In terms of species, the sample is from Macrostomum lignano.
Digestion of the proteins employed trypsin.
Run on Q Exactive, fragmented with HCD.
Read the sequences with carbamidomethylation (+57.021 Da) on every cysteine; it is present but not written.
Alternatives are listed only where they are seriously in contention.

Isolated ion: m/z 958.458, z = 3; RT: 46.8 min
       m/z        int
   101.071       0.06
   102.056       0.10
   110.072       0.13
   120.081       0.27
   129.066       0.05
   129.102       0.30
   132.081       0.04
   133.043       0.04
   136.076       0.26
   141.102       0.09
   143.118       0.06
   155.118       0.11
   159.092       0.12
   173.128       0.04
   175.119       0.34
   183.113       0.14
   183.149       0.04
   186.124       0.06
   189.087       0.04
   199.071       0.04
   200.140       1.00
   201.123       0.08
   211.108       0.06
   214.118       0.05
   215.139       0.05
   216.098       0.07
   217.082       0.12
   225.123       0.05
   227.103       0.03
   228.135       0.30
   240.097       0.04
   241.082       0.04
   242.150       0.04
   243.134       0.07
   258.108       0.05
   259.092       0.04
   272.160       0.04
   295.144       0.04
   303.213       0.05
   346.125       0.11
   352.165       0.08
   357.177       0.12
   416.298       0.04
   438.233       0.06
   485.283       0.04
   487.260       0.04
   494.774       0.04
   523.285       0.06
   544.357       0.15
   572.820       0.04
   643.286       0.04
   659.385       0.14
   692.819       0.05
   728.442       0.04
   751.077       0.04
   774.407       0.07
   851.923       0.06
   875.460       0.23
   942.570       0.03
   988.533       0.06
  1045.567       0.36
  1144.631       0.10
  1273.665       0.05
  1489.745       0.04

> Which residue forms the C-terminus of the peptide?
R (arginine).

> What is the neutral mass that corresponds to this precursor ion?
(m/z − 1.00728) × 3 = 2872.352 Da.

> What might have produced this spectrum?
NIEQCLEHFNVSEEVGLTDDQIKR - 99%

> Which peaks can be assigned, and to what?
- Q immonium, 101.071
- E immonium, 102.056
- H immonium, 110.072
- F immonium, 120.081
- C(cam) immonium, 133.043
- y(1), 175.119
- int. NV-CO, 186.124
- int. SE-CO, 189.087
- int. SE-H2O, 199.071
- a(2), 200.140
- b(2)-NH3, 211.108
- int. NV, 214.118
- int. LT, 215.139
- int. SE, 217.082
- int. IE-H2O, 225.123
- b(2), 228.135
- int. EQ-H2O, 240.097
- int. EE-H2O, 241.082
- int. QI, 242.150
- int. IE, 243.134
- int. EQ, 258.108
- int. EE, 259.092
- int. GLT, 272.160
- y(2), 303.213
- int. SEE, 346.125
- b(3), 357.177
- y(3), 416.298
- y(7)++, 438.233
- y(8)++, 494.774
- y(9)++, 523.285
- y(4), 544.357
- y(10)++, 572.820
- b(10)++, 643.286
- y(5), 659.385
- b(11)++, 692.819
- y(6), 774.407
- y(15)++, 851.923
- y(7), 875.460
- y(8), 988.533
- y(9), 1045.567
- y(10), 1144.631
- y(11), 1273.665
- y(13), 1489.745